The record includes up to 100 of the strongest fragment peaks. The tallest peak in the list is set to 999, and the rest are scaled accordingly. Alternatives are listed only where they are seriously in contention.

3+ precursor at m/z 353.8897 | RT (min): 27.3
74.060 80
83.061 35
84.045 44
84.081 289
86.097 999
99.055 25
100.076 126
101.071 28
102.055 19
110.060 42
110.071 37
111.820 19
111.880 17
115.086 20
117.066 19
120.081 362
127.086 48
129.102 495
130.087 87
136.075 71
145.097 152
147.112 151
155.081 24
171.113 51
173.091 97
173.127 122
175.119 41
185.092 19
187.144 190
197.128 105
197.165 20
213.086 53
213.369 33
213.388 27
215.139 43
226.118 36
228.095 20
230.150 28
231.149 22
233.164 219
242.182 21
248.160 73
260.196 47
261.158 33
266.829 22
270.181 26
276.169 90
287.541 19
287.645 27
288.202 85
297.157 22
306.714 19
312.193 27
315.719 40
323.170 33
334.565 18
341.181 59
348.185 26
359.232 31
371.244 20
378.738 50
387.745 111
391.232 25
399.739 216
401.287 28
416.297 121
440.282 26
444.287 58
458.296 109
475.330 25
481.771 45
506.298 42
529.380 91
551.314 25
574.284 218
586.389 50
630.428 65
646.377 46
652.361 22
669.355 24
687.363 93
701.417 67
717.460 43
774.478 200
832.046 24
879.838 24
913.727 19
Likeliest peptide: ATLGSTILRK
P(correct): 98%
PTMs: none
Calculated mass: 1058.6448 Da
Precursor mass error: +2.3 ppm
Matched intensity: 46%
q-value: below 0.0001
Residues whose order the peaks leave open: A1-T2, L8-R9
Fragment ions:
74.06,y1^2
84.08,imm K-NH3
86.10,imm L/I
129.10,y1-H2O
130.09,y1-NH3
145.10,a2
147.11,y1
155.08,b2-H2O
173.09,b2
306.71,y5-H2O^2
315.72,y5^2
359.23,y6^2
378.74,y7-H2O^2
387.75,y7^2
416.30,y3
444.29,y8^2
529.38,y4
630.43,y5
717.46,y6
774.48,y7

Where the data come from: Organism of origin: Maribacter sp. MAR_2009_72. Conditions of this sample: strain: MAR_2009_72 (DSM 29384); material: cells; medium: HaHa_100V with 0.3 g/L casamino acids; treatment: galactose; dose: 2 g/L; time: harvest at OD600 0.25. Protease used: trypsin. The instrument was Q Exactive HF, and the fragmentation method was HCD.